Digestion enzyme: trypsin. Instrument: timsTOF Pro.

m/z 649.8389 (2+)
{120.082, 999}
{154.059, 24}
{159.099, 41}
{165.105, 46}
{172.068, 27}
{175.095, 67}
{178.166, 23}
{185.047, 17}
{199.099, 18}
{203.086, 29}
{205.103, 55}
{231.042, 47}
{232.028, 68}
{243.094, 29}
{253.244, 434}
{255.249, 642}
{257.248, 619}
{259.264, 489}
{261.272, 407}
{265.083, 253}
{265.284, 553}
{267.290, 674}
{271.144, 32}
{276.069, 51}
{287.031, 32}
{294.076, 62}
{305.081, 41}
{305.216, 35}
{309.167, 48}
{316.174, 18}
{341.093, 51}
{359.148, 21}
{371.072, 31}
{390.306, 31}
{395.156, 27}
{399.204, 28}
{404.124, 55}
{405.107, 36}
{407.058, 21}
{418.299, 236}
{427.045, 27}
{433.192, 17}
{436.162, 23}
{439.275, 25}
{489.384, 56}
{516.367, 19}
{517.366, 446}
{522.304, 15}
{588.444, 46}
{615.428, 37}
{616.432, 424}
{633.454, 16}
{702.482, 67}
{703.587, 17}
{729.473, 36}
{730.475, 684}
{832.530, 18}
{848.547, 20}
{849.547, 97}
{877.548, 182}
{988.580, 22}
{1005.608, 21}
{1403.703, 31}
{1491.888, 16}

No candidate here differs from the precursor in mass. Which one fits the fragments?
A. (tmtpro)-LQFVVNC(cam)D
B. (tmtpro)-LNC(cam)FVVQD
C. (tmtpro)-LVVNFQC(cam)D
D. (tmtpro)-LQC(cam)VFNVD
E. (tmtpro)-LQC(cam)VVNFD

Answer: C

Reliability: high, 99%
Fragment ions:
294.076,y2
418.299,b1
517.366,b2
616.432,b3
730.475,b4
877.548,b5
1005.608,b6
276.069,y2-H2O
404.124,y3-H2O
405.107,y3-NH3
988.580,b6-NH3
390.306,a1
588.444,a3
702.482,a4
849.547,a5
436.162,internal FQC(cam)
120.082,imm. F
305.216,whole tag